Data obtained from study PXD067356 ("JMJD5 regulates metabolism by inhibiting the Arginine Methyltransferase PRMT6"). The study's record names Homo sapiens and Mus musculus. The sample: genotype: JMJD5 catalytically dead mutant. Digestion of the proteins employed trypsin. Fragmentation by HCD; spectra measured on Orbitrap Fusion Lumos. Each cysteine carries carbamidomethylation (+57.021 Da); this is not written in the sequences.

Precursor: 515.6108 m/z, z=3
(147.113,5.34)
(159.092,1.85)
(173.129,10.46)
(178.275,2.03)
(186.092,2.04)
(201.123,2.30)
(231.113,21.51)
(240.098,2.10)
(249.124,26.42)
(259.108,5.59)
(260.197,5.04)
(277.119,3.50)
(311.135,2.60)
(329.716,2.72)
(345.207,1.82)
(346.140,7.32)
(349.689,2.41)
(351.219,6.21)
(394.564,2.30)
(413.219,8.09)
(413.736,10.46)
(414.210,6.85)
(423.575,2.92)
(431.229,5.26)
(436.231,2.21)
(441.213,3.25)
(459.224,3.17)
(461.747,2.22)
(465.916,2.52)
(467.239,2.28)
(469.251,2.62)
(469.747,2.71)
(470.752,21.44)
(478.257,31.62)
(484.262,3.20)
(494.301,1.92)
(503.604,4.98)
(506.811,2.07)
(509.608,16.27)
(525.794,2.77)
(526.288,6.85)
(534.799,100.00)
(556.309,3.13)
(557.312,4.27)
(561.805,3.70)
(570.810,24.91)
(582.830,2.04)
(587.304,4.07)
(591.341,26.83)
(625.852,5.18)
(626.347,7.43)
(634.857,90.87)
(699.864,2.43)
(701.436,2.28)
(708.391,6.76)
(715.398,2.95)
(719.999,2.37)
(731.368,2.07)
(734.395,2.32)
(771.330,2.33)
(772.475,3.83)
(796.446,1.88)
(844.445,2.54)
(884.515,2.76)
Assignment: EFSIIEHTRERK (secure)
Theoretical neutral mass: 1543.8107 Da | Share of listed intensity explained: 68% | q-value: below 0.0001 | Source protein: Outer kinetochore KNL1 complex subunit KNL1 (KNL1, Q8NG31) | Residues: 151-162 | Protein's organism: Homo sapiens | Precursor neutral mass: 1543.811 Da
Annotated peaks:
m/z 147.113: y1+
m/z 173.129: internal SI-CO
m/z 201.123: internal SI
m/z 249.124: a2+
m/z 259.108: b2-H2O+
m/z 277.119: b2+
m/z 345.207: y5++
m/z 346.140: b3-H2O+
m/z 394.564: y9+++
m/z 413.736: y6++
m/z 423.575: y10+++
m/z 459.224: b4-H2O+
m/z 469.251: y7-H2O++
m/z 469.747: y7-NH3++
m/z 478.257: y7++
m/z 509.608: parent-H2O+++
m/z 525.794: y8-H2O++
m/z 526.288: y8-NH3++
m/z 534.799: y8++
m/z 582.830: y9-NH3++
m/z 591.341: y9++
m/z 625.852: y10-H2O++
m/z 626.347: y10-NH3++
m/z 634.857: y10++
m/z 699.864: b11++
m/z 708.391: y11++